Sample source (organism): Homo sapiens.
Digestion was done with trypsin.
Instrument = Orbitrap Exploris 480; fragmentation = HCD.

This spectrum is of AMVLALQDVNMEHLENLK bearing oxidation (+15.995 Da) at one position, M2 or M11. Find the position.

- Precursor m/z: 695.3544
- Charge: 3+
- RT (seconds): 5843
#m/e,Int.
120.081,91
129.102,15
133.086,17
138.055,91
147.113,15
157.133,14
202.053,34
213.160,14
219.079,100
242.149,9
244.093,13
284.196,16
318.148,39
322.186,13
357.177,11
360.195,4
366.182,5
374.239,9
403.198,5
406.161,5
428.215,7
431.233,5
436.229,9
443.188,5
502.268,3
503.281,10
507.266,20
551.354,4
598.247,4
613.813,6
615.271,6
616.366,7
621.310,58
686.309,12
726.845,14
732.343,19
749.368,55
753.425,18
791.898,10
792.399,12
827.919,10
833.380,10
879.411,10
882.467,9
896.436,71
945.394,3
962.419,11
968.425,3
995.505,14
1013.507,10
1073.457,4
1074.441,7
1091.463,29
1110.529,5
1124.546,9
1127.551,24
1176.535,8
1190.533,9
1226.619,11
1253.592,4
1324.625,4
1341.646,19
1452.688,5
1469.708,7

Checked against b2 at 219.079, b3 at 318.148 and y9 at 1127.551: M2 fits, no fit for M11. Modification site M2, peptide AM(ox)VLALQDVNMEHLENLK.

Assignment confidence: 99%
Peak assignments: 147.113 -> y1 | 374.239 -> y3 | 503.281 -> y4 | 616.366 -> y5 | 753.425 -> y6 | 882.467 -> y7 | 1013.507 -> y8 | 1127.551 -> y9 | 1226.619 -> y10 | 613.813 -> y10²⁺ | 1341.646 -> y11 | 1469.708 -> y12 | 791.898 -> y13²⁺ | 219.079 -> b2 | 318.148 -> b3 | 431.233 -> b4 | 502.268 -> b5 | 129.102 -> y1-H2O | 995.505 -> y8-H2O | 1110.529 -> y9-NH3 | 1324.625 -> y11-NH3 | 1452.688 -> y12-NH3 | 726.845 -> y12-NH3²⁺ | 551.354 -> b6-CH4SO | 284.196 -> internal-VLA | 357.177 -> internal-LQD | 360.195 -> internal-M(ox)VL | 428.215 -> internal-ALQD | 792.399 -> y13²⁺ iso1